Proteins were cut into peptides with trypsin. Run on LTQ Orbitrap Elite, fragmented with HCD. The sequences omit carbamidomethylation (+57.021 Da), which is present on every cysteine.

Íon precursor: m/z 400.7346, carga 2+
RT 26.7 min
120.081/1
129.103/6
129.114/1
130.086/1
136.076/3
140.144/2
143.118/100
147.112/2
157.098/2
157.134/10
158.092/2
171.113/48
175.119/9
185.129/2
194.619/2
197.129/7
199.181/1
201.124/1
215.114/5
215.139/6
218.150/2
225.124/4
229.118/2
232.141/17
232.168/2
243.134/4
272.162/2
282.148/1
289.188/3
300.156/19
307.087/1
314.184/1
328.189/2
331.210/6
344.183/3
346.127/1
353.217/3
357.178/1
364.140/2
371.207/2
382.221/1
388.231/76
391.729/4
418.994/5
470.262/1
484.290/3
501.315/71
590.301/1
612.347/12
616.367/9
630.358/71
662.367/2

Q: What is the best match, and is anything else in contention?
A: GLELGVGR
Match probability: 0.99

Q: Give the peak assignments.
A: 129.103 (int(GV-CO)); 129.114 (imm. R); 143.118 (a2); 157.098 (int(GV)); 158.092 (y1-NH3); 171.113 (b2); 175.119 (y1); 194.619 (y4++); 215.114 (y2-NH3); 215.139 (int(LE-CO)); 225.124 (int(LE-H2O)); 232.141 (y2); 243.134 (int(LE)); 272.162 (a3); 282.148 (b3-H2O); 300.156 (b3); 314.184 (y3-NH3); 331.210 (y3); 371.207 (y4-NH3); 388.231 (y4); 391.729 (precursor-H2O++); 470.262 (b5); 484.290 (y5-NH3); 501.315 (y5); 612.347 (y6-H2O); 630.358 (y6)

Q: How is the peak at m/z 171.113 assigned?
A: The peak at m/z 171.113 is assigned to b2, which represents the first 2 residues (GL), charge 1+.

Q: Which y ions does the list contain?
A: y1, y2, y3, y4, y5 and y6.

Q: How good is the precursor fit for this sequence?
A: theoretical_mz=400.7349; error=-0.7 ppm.

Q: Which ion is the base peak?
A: The identity of the m/z 143.118 peak is a2: the first 2 residues (GL), charge 1+, minus CO.